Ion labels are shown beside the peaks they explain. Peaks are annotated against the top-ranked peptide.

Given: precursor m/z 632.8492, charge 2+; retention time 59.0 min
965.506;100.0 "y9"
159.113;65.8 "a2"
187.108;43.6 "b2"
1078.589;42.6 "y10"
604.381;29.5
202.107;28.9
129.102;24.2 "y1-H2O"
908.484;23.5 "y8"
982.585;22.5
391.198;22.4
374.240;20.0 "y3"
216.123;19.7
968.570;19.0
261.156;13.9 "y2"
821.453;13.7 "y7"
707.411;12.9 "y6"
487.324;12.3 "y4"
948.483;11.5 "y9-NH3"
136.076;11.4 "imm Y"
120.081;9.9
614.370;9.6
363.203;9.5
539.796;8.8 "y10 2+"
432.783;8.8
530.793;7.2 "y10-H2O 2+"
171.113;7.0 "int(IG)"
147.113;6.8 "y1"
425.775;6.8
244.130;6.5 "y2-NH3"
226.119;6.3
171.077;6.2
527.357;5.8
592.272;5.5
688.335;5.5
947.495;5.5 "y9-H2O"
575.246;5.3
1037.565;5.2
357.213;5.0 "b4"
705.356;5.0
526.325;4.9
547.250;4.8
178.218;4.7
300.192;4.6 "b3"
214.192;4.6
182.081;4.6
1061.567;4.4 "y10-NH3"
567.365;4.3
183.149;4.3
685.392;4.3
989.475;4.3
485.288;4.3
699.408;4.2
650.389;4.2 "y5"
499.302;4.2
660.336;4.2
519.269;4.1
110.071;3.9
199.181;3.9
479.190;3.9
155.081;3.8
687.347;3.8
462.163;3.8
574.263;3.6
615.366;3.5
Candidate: SVIGSNGYILNK (0.99)
Modified residues: none; Precursor mass error: +1.2 ppm; Bonds covered: 10 of 11; Taxon: Homo sapiens; Precursor neutral mass: 1263.684 Da; Residues the ladder does not order: S1-V2

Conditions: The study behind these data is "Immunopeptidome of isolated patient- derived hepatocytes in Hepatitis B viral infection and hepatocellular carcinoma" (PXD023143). The specimen is from Homo sapiens. The sample: extract: HLA-I bound peptides (immunoprecipitation). Digestion: none; peptides measured without protease treatment. Setup: Orbitrap Fusion Lumos, HCD.